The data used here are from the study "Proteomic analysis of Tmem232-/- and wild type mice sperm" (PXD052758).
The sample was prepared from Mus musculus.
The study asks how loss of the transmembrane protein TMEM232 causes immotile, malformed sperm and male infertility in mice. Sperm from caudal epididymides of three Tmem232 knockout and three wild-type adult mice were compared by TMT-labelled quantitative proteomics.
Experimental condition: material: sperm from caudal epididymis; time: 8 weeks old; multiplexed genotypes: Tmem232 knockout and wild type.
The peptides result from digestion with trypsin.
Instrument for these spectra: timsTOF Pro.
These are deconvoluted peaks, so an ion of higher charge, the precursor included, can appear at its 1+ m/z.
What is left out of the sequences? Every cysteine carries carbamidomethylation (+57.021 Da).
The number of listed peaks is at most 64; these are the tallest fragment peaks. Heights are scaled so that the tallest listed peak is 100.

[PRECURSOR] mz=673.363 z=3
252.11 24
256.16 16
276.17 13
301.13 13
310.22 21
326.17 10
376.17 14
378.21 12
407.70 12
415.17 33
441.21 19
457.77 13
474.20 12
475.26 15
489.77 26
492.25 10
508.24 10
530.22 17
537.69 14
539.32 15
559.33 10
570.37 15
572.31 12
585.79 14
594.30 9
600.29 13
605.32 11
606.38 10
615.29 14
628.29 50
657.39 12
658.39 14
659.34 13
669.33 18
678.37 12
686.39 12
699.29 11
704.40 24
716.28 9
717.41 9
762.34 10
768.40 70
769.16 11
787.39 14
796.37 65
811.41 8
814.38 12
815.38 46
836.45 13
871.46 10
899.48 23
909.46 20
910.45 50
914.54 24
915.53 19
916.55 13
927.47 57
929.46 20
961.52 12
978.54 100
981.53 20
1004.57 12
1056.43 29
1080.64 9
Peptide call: NHYGGVVSLIPIVLDFM(+15.99)K 99%
Formula: C94H148N22O25S; Theoretical neutral mass: 2017.0707 Da; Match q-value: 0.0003; Residues whose order the peaks leave open: N1-H2, G4-V6, V7-S8, P11-I12, L14-D15, F16-K18
Explained peaks: 978.54: y8+ | 768.40: y6+ | 796.37: b8-H2O+ | 927.47: b9+ | 910.45: b9-NH3+ | 628.29: b6+ | 415.17: b3+ | 489.77: y8++ | 914.54: y8-CH4SO+ | 704.40: y6-CH4SO+ | 252.11: b2+ | 899.48: a9+ | 310.22: int. PIV | 909.46: b9-H2O+ | 441.21: y3+ | 669.33: y5+ | 256.16: int. GVV | 475.26: int. VLDF | 600.29: a6+ | 457.77: y8-CH4SO++ | 961.52: y8-NH3+ | 407.70: b8++ | 814.38: b8+